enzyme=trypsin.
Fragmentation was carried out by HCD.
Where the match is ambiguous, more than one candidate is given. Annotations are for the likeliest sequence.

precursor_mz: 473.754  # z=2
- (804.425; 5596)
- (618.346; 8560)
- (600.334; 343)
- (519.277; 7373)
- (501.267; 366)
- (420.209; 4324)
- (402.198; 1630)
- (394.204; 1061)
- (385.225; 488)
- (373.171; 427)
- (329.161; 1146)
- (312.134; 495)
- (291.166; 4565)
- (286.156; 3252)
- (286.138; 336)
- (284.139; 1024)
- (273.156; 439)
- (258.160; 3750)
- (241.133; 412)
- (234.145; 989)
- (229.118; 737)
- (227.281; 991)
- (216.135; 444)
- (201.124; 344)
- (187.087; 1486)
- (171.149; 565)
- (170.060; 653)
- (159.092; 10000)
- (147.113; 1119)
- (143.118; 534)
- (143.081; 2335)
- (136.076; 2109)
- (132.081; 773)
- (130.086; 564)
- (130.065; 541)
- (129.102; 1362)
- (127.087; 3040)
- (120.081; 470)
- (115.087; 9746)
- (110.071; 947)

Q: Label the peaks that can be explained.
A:
147.11  y1 +K
234.15  y2 +S
291.17  y3 +G
420.21  y4 +E
519.28  y5 +V
618.35  y6 +V
804.43  y7 +W
143.08  b1 +[+43.0058]-V
329.16  b2 +W
129.10  y1-H2O
130.09  y1-NH3
216.14  y2-H2O
273.16  y3-H2O
402.20  y4-H2O
501.27  y5-H2O
600.33  y6-H2O
394.20  y7-NH3^2
115.09  a1
201.12  int(VE-CO)
229.12  int(VE)
258.16  int(WV-CO)
286.14  int(VEG)
286.16  int(WV)
373.17  int(VEGS)
385.23  int(WVV)
159.09  imm(W)

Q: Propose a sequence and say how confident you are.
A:
1) [+43.0058]-VWVVEGSK - 0.85
2) another sequence or form - 0.15

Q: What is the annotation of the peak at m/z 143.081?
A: m/z 143.081 is assigned as b1, that is, the first residue (V), charge 1+.